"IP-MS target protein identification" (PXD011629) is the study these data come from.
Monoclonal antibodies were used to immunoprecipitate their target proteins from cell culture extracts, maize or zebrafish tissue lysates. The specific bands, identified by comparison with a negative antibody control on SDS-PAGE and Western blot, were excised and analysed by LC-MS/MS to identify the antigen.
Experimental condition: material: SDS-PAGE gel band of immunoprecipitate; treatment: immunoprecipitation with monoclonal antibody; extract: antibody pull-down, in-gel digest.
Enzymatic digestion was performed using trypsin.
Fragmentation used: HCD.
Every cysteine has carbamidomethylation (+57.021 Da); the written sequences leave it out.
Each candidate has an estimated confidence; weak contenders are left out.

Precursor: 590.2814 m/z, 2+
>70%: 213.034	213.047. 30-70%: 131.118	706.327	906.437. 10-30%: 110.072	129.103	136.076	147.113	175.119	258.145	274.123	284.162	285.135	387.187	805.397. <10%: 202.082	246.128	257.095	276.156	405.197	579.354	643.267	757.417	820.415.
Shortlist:
1. LCTVN(+0.98)SVEEK, very likely, 95%
Molecular formula: C48H82N12O20S | Precursor error: -0.6 ppm | Share of listed intensity explained: 42% | Neutral mass: 1178.548 Da
Peak identities: 129.103: y1-H2O, 147.113: y1, 246.128: a2, 258.145: y2-H2O, 274.123: b2, 276.156: y2, 387.187: y3-H2O, 405.197: y3, 706.327: y6, 805.397: y7, 906.437: y8